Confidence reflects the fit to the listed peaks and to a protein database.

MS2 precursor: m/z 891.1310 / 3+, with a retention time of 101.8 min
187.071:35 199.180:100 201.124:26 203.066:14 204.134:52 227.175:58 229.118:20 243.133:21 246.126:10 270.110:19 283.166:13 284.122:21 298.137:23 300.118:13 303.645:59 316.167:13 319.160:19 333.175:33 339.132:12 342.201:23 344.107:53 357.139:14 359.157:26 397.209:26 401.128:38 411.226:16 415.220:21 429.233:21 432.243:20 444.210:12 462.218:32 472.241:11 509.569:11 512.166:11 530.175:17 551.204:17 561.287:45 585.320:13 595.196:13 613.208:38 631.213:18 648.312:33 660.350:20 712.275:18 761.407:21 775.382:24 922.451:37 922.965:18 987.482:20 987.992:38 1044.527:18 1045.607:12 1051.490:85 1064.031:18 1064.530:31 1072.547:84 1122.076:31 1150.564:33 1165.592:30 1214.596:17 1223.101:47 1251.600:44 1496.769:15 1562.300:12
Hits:
  ILDSVGIEADDDRLNK[Carboxymethyl]VISELNGK (confidence 25%)
  other (confidence 75%)
Observed mass: 2670.371 Da
Annotation: 199.180 a2; 1072.547 y19++; 227.175 b2; 204.134 y2; 1223.101 y22++; 987.992 y17++ isotope; 1064.530 y19-NH3++ isotope; 1122.076 y20++; 1165.592 y21++; 359.157 internal DSVG; 342.201 b3; 415.220 internal LDSV; 429.233 b4; 987.482 y17++; 1064.031 y19-NH3++; 922.965 y16++; 1214.596 y22-NH3++; 411.226 b4-H2O; 585.320 b6; 444.210 internal SELN

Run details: The study's record names Caenorhabditis elegans and Homo sapiens. Digestion enzyme: trypsin. Instrument and fragmentation method: Q Exactive HF, HCD.